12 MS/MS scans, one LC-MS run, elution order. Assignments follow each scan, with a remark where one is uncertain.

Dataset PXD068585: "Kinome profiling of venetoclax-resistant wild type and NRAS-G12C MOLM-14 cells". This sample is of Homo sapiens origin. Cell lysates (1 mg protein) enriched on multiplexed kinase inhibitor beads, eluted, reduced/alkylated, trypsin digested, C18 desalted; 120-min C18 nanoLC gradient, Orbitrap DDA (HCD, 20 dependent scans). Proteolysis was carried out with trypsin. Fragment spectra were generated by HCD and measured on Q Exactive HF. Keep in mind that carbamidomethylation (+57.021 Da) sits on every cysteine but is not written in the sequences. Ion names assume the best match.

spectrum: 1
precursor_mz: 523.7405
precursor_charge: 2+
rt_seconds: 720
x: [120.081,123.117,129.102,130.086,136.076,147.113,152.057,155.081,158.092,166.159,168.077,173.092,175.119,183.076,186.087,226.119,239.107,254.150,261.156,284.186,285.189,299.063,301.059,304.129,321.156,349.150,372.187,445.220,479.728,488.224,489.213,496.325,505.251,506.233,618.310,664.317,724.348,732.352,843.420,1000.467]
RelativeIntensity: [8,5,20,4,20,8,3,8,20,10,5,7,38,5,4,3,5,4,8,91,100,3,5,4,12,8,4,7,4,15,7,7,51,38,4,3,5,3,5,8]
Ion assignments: {"147.113": "y1 +K", "261.156": "y2 +N", "618.310": "y5 +DLE", "732.352": "y6 +N", "129.102": "y1-H2O", "130.086": "y1-NH3", "372.187": "y3-H2O", "183.076": "b2-H2O", "173.092": "a2"}
Proposed peptide: EANNDLENK 90%
Mods: none | Backbone bonds with an ion: 4 of 8 | From protein: Keratin, type I cytoskeletal 9 (KRT9, P35527) | Taxon: Homo sapiens | Order not fixed by the main ion series: E1-N3, D5-E7

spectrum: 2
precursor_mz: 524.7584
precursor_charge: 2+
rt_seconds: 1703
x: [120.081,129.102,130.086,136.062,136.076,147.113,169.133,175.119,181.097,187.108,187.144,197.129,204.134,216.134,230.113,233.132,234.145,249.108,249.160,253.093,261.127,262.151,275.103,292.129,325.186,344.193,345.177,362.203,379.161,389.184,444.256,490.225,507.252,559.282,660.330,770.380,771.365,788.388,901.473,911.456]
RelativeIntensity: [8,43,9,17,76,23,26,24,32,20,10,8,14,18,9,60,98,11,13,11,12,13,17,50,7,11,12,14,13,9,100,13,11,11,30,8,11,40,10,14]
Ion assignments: {"175.119": "y1 +R", "444.256": "y4 +PTA", "559.282": "y5 +D", "660.330": "y6 +T", "788.388": "y7 +Q", "901.473": "y8 +L", "261.127": "b2 +M[Oxidation]L", "389.184": "b3 +Q", "770.380": "y7-H2O", "771.365": "y7-NH3", "197.129": "b2-CH4SO", "325.186": "b3-CH4SO", "233.132": "a2"}
Proposed peptide: M[Oxidation]LQTDPTAR 99%
Mods: oxidation on M1 | Backbone bonds with an ion: 6 of 8 | From protein: Serine/threonine-protein kinase PLK1 (PLK1, P53350) | Taxon: Homo sapiens | Order not fixed by the main ion series: P6-A8

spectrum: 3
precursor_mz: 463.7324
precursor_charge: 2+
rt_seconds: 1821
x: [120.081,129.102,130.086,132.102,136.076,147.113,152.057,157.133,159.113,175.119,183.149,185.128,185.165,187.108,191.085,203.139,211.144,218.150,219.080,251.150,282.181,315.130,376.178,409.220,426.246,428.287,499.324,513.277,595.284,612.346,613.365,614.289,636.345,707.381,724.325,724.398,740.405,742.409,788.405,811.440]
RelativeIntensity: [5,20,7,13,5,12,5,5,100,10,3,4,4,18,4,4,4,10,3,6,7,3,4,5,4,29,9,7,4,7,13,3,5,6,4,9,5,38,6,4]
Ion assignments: {"132.102": "y1 +L", "203.139": "y2 +A", "251.150": "b2 +IH", "595.284": "b5 +SQE", "724.325": "b6 +E", "185.128": "y2-H2O"}
Proposed peptide: IHSQEEAL 70%

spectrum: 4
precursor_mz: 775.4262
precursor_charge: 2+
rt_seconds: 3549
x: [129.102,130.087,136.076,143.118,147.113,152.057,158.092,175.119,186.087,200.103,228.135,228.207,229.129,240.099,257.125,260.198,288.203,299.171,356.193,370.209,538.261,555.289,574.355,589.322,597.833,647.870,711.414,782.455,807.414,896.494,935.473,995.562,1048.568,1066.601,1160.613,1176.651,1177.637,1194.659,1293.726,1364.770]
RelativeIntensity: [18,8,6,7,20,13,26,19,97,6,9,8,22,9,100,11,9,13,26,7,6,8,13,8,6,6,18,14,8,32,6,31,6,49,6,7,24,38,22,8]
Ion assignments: {"147.113": "y1 +K", "260.198": "y2 +L", "574.355": "y5 +SNI", "711.414": "y6 +H", "782.455": "y7 +A", "896.494": "y8 +N", "995.562": "y9 +V", "1066.601": "y10 +A", "1194.659": "y11 +Q", "597.833": "y11++", "1293.726": "y12 +V", "1364.770": "y13 +A", "186.087": "b2 +NA", "257.125": "b3 +A", "356.193": "b4 +V", "555.289": "b6 +QA", "129.102": "y1-H2O", "130.087": "y1-NH3", "1176.651": "y11-H2O", "1177.637": "y11-NH3", "589.322": "y11-NH3++", "240.099": "b3-NH3", "538.261": "b6-NH3", "158.092": "a2", "229.129": "a3", "200.103": "int. QA", "228.135": "int. VQ", "299.171": "int. AVQ", "370.209": "int. AAVQ"}
Proposed peptide: NAAVQAVNAHSNILK 99%
Mods: none | Backbone bonds with an ion: 11 of 14 | From protein: MICOS complex subunit MIC60 (IMMT, Q16891) | Taxon: Homo sapiens | Order not fixed by the main ion series: N1-A2, S11-I13

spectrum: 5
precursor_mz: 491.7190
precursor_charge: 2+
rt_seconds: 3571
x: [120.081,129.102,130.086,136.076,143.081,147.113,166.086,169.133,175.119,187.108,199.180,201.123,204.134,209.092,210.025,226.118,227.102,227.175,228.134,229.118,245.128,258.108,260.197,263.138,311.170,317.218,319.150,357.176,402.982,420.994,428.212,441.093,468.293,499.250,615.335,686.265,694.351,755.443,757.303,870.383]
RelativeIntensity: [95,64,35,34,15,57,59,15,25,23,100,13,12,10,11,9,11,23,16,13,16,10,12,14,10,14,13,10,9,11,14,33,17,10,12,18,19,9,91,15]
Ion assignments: {"166.086": "y1 +F", "228.134": "b2 +VQ", "357.176": "b3 +E", "428.212": "b4 +A", "499.250": "b5 +A", "120.081": "imm. F"}
Proposed peptide: VQEAACSAF 80%

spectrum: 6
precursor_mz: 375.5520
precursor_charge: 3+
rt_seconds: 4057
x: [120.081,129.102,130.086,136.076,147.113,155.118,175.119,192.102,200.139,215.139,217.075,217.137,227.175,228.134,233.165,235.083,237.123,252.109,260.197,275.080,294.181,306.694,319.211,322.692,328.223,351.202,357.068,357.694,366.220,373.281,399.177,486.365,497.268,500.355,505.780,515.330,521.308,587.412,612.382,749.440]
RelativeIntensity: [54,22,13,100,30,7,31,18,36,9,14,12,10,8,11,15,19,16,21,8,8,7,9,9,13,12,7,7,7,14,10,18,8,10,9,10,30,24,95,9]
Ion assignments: {"175.119": "y1 +R", "515.330": "y4 +NIL", "612.382": "y5 +P", "306.694": "y5++", "749.440": "y6 +H", "505.780": "y8++ +FN", "497.268": "y8-NH3++", "233.165": "a2", "399.177": "int. FNH", "120.081": "imm. F"}
Proposed peptide: LFNHPNILR picked at isotope +1 99%
Mods: none | Backbone bonds with an ion: 5 of 8 | From protein: Serine/threonine-protein kinase 16 (STK16, O75716) | Taxon: Homo sapiens | Order not fixed by the main ion series: F2-N3, N6-L8

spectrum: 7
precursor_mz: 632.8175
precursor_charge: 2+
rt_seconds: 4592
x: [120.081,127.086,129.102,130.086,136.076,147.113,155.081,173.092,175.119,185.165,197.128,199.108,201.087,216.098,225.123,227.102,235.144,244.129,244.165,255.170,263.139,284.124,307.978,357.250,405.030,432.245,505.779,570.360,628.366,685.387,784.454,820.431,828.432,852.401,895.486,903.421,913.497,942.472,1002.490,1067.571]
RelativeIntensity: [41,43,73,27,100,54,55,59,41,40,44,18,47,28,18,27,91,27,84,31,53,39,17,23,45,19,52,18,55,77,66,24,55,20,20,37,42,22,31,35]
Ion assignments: {"147.113": "y1 +K", "432.245": "y4 +LGD", "628.366": "y6 +PV", "903.421": "y8 +CD", "1002.490": "y9 +V", "263.139": "b2 +VY", "129.102": "y1-H2O", "130.086": "y1-NH3", "244.129": "y2-H2O", "235.144": "a2", "136.076": "imm. Y"}
Proposed peptide: VYVCDPVLGDK 99%
Mods: only the fixed ones | Backbone bonds with an ion: 5 of 10 | From protein: Pyridoxal kinase (PDXK, O00764) | Taxon: Homo sapiens | Order not fixed by the main ion series: V1-Y2, C4-D5, P6-V7, L8-D10

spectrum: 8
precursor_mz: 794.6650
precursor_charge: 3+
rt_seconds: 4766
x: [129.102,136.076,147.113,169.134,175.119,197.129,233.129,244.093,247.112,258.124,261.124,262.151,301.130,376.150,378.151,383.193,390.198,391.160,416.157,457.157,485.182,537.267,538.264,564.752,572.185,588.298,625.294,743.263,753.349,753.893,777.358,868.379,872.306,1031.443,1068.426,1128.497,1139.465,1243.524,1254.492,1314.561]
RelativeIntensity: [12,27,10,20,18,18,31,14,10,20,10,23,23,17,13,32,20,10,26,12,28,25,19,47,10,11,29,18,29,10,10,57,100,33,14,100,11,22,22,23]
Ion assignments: {"175.119": "y1 +R", "262.151": "y2 +S", "538.264": "y4 +FE", "625.294": "y5 +S", "753.349": "y6 +Q", "868.379": "y7 +D", "1031.443": "y8 +Y", "1128.497": "y9 +P", "564.752": "y9++", "1243.524": "y10 +D", "1314.561": "y11 +A", "301.130": "b2 +YH", "416.157": "b3 +D", "743.263": "b6 +PDD", "872.306": "b7 +E", "485.182": "b8++ +P", "1068.426": "b9 +V", "1139.465": "b10 +A", "1254.492": "b11 +D", "261.124": "y4-NH3++", "169.134": "int. PV-CO", "197.129": "int. PV", "244.093": "int. DQ", "376.150": "int. DPY", "383.193": "int. PVAD", "457.157": "int. PDDE", "136.076": "imm. Y"}
Proposed peptide: YHDPDDEPVADPYDQSFESR 99%
Mods: none | Backbone bonds with an ion: 15 of 19 | From protein: Mitogen-activated protein kinase 14 (MAPK14, Q16539) | Taxon: Homo sapiens | Order not fixed by the main ion series: Y1-H2, P4-D6, F17-E18

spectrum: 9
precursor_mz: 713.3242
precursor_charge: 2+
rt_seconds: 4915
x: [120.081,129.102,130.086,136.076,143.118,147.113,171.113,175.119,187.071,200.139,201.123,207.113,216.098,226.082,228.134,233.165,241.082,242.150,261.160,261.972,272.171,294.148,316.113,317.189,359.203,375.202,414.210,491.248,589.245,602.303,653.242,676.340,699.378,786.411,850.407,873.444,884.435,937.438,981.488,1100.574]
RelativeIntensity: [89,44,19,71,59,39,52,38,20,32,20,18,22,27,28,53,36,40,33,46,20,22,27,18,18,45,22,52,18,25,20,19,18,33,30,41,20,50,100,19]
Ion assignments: {"175.119": "y1 +R", "272.171": "y2 +P", "359.203": "y3 +S", "602.303": "y5 +GW", "414.210": "y7++ +PQ", "884.435": "y8 +G", "981.488": "y9 +P", "491.248": "y9++", "316.113": "b3 +[Acetyl]-TDG", "241.082": "b2-H2O"}
Proposed peptide: [Acetyl]-TDGEPGPQGWSPR 90%
Mods: acetylation on the N-terminus | Backbone bonds with an ion: 8 of 12 | From protein: dCTP pyrophosphatase 1 (DCTPP1, Q9H773) | Taxon: Homo sapiens | Order not fixed by the main ion series: T1-G3, P7-Q8, G9-W10

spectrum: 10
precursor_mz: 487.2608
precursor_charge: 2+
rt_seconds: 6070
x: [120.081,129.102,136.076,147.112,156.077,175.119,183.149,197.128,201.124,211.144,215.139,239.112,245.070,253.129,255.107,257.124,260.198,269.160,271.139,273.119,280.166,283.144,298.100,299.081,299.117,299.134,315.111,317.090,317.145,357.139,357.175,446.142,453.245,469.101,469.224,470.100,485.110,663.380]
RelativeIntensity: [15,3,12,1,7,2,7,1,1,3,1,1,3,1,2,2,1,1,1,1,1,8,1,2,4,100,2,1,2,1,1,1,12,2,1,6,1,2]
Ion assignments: {"156.077": "y1 +H", "269.160": "y2 +L", "453.245": "y4 +PS", "663.380": "y6 +PI", "283.144": "a2", "120.081": "imm. F", "136.076": "imm. Y"}
Proposed peptide: FYPIPSLH 60%

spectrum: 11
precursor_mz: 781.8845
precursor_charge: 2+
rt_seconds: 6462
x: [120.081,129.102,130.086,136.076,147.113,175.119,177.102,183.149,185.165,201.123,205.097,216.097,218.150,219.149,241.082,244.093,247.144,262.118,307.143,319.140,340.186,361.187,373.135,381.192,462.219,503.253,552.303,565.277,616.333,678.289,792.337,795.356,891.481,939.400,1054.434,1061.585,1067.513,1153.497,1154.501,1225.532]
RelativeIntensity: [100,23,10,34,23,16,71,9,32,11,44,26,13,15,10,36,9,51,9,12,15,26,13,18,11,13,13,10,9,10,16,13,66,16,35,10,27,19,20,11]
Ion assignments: {"147.113": "y1 +K", "552.303": "y4 +YLE", "891.481": "y7 +PLE", "1061.585": "y9 +GI", "244.093": "b2 +NE", "373.135": "b3 +E", "129.102": "y1-H2O", "130.086": "y1-NH3", "216.097": "a2", "340.186": "int. PLE", "503.253": "int. PLEY", "616.333": "int. PLEYL", "136.076": "imm. Y"}
Proposed peptide: NEEQ[Deamidated]GIPLEYLEK 95%
Mods: deamidation on Q4 | Backbone bonds with an ion: 6 of 12 | From protein: Deoxycytidine kinase (DCK, P27707) | Taxon: Homo sapiens | Order not fixed by the main ion series: N1-E2, G5-I6, P7-E9, Y10-E12

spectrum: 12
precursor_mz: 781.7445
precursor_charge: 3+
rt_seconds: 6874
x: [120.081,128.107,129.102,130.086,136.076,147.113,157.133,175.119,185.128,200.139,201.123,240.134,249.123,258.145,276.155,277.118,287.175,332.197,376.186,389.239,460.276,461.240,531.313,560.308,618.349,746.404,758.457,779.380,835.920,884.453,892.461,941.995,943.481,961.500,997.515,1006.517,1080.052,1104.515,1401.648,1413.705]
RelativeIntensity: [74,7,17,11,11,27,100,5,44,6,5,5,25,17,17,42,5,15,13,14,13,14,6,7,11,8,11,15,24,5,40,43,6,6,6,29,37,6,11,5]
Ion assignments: {"147.113": "y1 +K", "276.155": "y2 +E", "389.239": "y3 +L", "460.276": "y4 +A", "531.313": "y5 +A", "618.349": "y6 +S", "746.404": "y7 +Q", "1104.515": "y10 +END", "1401.648": "y13 +PAE", "779.380": "y14++ +R", "835.920": "y15++ +L", "892.461": "y16++ +L", "941.995": "y17++ +V", "1006.517": "y18++ +E", "1080.052": "y19++ +F", "185.128": "b2 +AI", "332.197": "b3 +F", "461.240": "b4 +E", "560.308": "b5 +V", "129.102": "y1-H2O", "130.086": "y1-NH3", "258.145": "y2-H2O", "997.515": "y18-H2O++", "157.133": "a2", "249.123": "int. FE-CO", "277.118": "int. FE", "376.186": "int. FEV", "120.081": "imm. F"}
Proposed peptide: AIFEVLLRPAEENDQSAALEK 99%
Mods: none | Backbone bonds with an ion: 15 of 20 | From protein: Exportin-T (XPOT, O43592) | Taxon: Homo sapiens | Order not fixed by the main ion series: A1-I2, P9-E11, E12-D14